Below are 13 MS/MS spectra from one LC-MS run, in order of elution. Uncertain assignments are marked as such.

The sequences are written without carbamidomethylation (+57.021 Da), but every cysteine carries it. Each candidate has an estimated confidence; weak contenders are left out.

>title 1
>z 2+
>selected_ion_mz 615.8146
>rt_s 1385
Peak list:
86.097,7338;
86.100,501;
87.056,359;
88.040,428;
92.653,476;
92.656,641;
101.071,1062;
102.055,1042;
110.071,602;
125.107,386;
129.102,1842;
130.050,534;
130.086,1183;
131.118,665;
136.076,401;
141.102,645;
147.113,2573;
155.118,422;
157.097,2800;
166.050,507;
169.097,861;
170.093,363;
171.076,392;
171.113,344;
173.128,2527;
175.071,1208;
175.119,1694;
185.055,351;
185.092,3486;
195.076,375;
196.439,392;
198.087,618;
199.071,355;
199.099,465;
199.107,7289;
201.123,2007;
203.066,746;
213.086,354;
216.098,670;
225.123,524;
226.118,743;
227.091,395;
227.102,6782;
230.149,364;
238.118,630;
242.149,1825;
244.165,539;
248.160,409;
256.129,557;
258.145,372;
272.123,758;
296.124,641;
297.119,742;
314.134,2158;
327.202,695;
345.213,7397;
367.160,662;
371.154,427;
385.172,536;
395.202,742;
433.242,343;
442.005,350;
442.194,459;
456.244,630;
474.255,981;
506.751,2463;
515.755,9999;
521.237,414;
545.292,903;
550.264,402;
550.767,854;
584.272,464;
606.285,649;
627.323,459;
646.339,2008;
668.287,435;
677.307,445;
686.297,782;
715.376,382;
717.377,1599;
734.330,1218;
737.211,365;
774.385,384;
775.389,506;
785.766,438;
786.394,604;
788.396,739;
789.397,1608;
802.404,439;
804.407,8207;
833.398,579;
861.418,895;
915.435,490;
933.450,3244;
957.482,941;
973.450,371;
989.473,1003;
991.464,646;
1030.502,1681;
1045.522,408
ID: IQQSFSEVHR
Confidence in the match: medium, 75%
Not ruled out: something unlisted (very low, 25%)
Annotation: 86.097: L/I immonium; 242.149: b2; 175.119: y1; 101.071: Q immonium; 102.055: E immonium; 989.473: y8; 861.418: y7; 110.071: H immonium; 225.123: b2-NH3; 627.323: y5; 550.264: y9-H2O^2+; 774.385: y6

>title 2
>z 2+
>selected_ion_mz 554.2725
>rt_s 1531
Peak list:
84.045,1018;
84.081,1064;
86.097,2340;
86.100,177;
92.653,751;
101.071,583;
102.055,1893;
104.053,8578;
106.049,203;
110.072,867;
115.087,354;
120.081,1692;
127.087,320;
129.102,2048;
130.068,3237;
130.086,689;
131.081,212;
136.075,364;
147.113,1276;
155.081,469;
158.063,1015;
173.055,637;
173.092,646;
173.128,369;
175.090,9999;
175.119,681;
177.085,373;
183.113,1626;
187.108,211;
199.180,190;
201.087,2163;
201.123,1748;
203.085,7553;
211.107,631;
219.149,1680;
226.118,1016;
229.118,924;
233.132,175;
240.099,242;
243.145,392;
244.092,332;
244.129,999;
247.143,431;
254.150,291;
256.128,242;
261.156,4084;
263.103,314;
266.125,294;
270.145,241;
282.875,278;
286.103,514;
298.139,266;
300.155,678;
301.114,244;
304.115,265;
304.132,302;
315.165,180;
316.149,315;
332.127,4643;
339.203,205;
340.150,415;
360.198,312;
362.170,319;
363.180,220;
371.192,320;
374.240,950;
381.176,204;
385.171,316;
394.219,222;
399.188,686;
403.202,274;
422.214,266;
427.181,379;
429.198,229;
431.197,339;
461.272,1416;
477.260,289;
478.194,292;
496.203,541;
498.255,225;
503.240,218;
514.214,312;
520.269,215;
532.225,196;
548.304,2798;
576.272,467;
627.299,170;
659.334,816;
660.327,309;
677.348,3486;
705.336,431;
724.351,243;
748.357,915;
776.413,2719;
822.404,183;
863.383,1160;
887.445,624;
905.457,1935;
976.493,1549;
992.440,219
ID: MAEVESSINK
Confidence in the match: high, 99%
Not ruled out: n/a
Annotation: 175.090: a2; 104.053: M immonium; 203.085: b2; 332.127: b3; 261.156: y2; 677.348: y6; 548.304: y5; 776.413: y7; 86.097: L/I immonium; 201.087: internal-AE; 129.102: y1-H2O; 905.457: y8; 102.055: E immonium; 201.123: internal-SI; 183.113: internal-SI-H2O; 976.493: y9; 461.272: y4; 147.113: y1; 84.081: K-NH3 immonium; 84.045: E-H2O immonium; 244.129: y2-NH3; 374.240: y3; 229.118: internal-EV; 659.334: y6-H2O; 130.086: y1-NH3; 300.155: internal-AEV; 173.092: internal-AE-CO; 211.107: internal-EV-H2O; 887.445: y8-H2O; 286.103: internal-ESS-H2O; 243.145: y2-H2O; 173.128: internal-SI-CO; 431.197: b4; 316.149: internal-VES; 304.132: a3; 403.202: a4; 298.139: internal-VES-H2O; 304.115: internal-ESS; 429.198: internal-AEVE; 315.165: internal-SIN
Probably mixed in: VFDATTDNAR [z=2] - 175.119: y1; 247.143: b2; 360.198: y3; 362.170: b3; 576.272: y5; 748.357: y7; 863.383: y8

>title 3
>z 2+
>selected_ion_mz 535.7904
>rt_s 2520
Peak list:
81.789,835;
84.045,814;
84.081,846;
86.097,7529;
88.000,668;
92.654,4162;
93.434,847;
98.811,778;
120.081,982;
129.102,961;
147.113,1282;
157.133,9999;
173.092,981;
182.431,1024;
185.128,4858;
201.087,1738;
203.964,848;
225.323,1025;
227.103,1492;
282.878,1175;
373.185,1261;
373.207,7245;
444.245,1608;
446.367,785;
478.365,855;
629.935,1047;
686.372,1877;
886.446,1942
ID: ALAEELAPEK
Confidence in the match: high, 99%
Not ruled out: n/a
Annotation: 157.133: a2; 86.097: L/I immonium; 373.207: y3; 185.128: b2; 886.446: y8; 686.372: y6; 201.087: internal-AE; 444.245: y4; 227.103: internal-PE; 147.113: y1; 173.092: internal-AE-CO; 129.102: y1-H2O; 84.081: K-NH3 immonium; 84.045: E-H2O immonium

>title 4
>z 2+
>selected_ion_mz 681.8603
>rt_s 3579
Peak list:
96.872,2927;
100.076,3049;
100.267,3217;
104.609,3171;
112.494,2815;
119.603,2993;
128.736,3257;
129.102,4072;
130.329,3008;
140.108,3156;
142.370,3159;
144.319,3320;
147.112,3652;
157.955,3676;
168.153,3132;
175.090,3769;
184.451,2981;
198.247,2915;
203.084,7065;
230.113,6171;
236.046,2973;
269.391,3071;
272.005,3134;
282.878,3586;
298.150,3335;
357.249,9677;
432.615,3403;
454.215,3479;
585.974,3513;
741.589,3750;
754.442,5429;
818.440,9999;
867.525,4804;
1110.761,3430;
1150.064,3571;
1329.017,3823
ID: MATQLSGAVM[Oxidation]PIK
Confidence in the match: fairly high, 90%
Not ruled out: n/a
Annotation: 818.440: y8; 357.249: y3; 203.084: b2; 754.442: y8-CH4SO; 867.525: y9-CH4SO; 129.102: y1-H2O; 175.090: a2; 147.112: y1

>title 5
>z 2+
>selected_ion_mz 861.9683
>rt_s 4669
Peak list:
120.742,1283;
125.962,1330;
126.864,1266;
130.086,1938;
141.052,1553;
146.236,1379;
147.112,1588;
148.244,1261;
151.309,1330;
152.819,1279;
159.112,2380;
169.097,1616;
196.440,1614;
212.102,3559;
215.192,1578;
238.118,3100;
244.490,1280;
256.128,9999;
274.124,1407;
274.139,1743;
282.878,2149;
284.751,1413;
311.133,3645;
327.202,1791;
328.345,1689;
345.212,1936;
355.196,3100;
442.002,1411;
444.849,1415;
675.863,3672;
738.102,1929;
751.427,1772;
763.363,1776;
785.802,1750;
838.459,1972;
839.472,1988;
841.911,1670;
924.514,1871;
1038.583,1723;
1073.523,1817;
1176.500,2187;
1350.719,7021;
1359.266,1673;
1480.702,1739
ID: VSSVPNTSLSYTQVIK
Confidence in the match: fairly high, 90%
Not ruled out: n/a
Annotation: 256.128: b3-H2O; 1350.719: y12; 675.863: y12^2+; 212.102: internal-PN; 355.196: b4-H2O; 159.112: a2; 838.459: y7; 130.086: y1-NH3; 751.427: y6; 274.139: b3; 1038.583: y9; 169.097: b2-H2O; 147.112: y1

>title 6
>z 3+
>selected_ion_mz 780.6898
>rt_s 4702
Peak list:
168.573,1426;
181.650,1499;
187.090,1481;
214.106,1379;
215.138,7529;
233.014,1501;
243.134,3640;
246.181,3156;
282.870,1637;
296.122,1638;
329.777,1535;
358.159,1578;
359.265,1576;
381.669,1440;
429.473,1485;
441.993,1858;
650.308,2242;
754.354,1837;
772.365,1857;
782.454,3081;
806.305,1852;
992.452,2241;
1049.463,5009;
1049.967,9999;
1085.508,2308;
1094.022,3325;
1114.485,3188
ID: IEDSCIDVSRCVCEEELVK
Confidence in the match: fairly high, 90%
Not ruled out: n/a
Annotation: 1049.967: y17^2+ isotope; 215.138: a2; 1049.463: y17^2+; 243.134: b2; 246.181: y2; 358.159: b3; 359.265: y3

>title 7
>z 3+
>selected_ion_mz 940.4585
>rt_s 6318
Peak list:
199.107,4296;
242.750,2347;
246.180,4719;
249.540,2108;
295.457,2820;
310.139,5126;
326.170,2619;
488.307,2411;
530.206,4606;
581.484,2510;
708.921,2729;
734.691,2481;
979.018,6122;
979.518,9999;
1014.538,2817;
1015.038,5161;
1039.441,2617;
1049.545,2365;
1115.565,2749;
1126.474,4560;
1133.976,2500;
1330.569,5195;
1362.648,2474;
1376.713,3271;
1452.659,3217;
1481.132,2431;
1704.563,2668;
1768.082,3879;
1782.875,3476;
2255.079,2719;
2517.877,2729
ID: DFPTESDAPSSPVIYPRDEVELEVK
Confidence in the match: fairly high, 90%
Not ruled out: n/a
Annotation: 979.518: y17^2+ isotope; 979.018: y17^2+; 1330.569: b13; 1015.038: y18^2+ isotope; 246.180: y2; 530.206: internal-PTESD; 1376.713: y11; 1014.538: y18^2+; 1115.565: y20^2+; 488.307: y4

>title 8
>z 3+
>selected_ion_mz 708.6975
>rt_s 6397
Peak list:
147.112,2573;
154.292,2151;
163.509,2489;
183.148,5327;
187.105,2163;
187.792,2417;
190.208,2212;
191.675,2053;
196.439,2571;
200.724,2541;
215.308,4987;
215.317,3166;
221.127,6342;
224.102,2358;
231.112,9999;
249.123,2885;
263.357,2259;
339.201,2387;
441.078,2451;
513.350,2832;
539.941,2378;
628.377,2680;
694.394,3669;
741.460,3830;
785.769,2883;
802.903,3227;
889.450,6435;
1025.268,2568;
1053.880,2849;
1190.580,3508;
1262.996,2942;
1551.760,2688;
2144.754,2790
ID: FTVPLQTFCSSDLDRPLK
Confidence in the match: fairly high, 90%
Not ruled out: n/a
Annotation: 231.112: b2-H2O; 221.127: a2; 741.460: y6; 1190.580: y10; 249.123: b2; 513.350: y4; 628.377: y5; 147.112: y1; 339.201: internal-PLQ

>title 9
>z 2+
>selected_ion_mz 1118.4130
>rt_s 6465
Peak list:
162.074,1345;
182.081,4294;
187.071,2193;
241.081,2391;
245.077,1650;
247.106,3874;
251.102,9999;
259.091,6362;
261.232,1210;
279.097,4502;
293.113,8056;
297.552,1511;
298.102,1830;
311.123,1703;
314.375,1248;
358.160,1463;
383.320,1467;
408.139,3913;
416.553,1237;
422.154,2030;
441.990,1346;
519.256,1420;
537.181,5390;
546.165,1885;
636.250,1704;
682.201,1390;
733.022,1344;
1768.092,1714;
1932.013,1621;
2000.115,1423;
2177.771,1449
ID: DYEEVGADSLGDEDDEGEEY
Confidence in the match: fairly high, 90%
Not ruled out: n/a
Annotation: 251.102: a2; 293.113: y2-H2O; 259.091: internal-EE; 537.181: b4; 279.097: b2; 182.081: y1; 408.139: b3; 241.081: internal-EE-H2O; 187.071: internal-AD; 422.154: y3-H2O; 636.250: b5; 311.123: y2; 245.077: internal-DE; 358.160: internal-EEV

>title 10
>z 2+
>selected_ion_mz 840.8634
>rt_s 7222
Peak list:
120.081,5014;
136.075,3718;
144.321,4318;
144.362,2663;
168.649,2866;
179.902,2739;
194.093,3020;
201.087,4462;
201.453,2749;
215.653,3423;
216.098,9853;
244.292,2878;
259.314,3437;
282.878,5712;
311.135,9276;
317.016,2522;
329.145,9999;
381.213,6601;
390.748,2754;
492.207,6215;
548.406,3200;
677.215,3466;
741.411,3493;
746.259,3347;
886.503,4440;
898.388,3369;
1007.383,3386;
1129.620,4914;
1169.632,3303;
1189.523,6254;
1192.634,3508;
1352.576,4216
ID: [Acetyl]-ASQYYQEMQESFK
Confidence in the match: fairly high, 90%
Not ruled out: n/a
Annotation: 329.145: b3; 216.098: internal-SQ; 311.135: b3-H2O; 381.213: y3; 1189.523: y9; 492.207: b4; 120.081: F immonium; 201.087: b2; 1352.576: y10; 136.075: Y immonium; 898.388: y7

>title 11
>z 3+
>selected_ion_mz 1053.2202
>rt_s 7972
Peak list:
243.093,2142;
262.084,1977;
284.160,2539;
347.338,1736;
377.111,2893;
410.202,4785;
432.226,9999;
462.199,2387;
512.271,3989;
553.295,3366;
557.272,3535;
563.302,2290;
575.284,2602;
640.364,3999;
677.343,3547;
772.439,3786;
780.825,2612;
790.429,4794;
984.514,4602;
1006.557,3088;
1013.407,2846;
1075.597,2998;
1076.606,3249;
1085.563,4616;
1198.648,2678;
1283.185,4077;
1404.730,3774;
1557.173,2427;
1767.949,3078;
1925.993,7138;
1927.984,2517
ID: TGSFSLPVSVEKPPPSYSVLTPDVQLPGMK
Confidence in the match: low, 60%
Not ruled out: something unlisted (low, 40%)
Annotation: 432.226: y4; 1925.993: y18; 1085.563: y10; 984.514: y9; 1283.185: y24^2+; 640.364: y12-H2O^2+; 512.271: internal-PVSVE; 772.439: y7; 553.295: internal-PDVQL; 1198.648: y11; 575.284: b6-H2O; 284.160: internal-PVS; 462.199: b5-H2O

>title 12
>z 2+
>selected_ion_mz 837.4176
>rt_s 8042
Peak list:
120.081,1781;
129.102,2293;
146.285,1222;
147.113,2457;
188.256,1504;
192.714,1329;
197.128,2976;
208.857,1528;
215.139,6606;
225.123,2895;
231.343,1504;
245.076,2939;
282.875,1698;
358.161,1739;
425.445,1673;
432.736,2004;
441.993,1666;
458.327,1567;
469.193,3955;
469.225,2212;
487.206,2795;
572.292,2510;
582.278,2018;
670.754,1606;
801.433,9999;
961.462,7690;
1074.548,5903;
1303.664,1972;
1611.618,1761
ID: ELEDLLCPLEESVK
Confidence in the match: fairly high, 90%
Not ruled out: n/a
Annotation: 801.433: y7; 961.462: y8; 215.139: a2; 1074.548: y9; 469.193: b4-H2O; 245.076: internal-ED; 225.123: b2-H2O; 487.206: b4; 147.113: y1; 129.102: y1-H2O; 469.225: internal-PLEE; 582.278: b5-H2O; 358.161: internal-LED

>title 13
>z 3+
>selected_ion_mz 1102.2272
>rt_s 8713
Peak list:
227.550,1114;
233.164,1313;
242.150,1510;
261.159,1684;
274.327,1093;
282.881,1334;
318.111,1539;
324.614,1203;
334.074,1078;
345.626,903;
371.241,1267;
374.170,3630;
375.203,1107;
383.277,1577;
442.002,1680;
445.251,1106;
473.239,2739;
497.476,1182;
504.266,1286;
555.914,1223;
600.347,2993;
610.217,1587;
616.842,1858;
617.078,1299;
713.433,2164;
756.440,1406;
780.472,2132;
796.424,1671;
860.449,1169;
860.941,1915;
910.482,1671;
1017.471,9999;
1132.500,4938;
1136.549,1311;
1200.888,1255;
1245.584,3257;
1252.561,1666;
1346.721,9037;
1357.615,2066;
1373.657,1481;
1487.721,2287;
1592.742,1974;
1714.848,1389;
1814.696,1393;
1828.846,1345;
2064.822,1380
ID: LLRPGASYFNLNPFEVLQIDPEATDDELK
Confidence in the match: fairly high, 90%
Not ruled out: n/a
Annotation: 1017.471: y9; 1346.721: b12; 1132.500: y10; 374.170: internal-PFE; 1245.584: y11; 473.239: internal-PFEV; 616.842: b11^2+; 383.277: b3; 1714.848: y15; 504.266: y4; 860.449: b15^2+; 375.203: internal-FNL

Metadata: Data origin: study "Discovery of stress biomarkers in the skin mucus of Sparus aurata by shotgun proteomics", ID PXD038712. The sample was taken from Sparus aurata. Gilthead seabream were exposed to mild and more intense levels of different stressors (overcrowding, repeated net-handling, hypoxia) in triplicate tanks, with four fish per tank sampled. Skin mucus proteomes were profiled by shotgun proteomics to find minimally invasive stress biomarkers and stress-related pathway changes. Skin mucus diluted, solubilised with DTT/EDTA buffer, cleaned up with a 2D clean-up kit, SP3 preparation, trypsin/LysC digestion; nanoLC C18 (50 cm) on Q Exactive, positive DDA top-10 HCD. Experimental condition: material: skin mucus; treatment: hypoxia. Protein cleavage by trypsin. Source instrument: Q Exactive.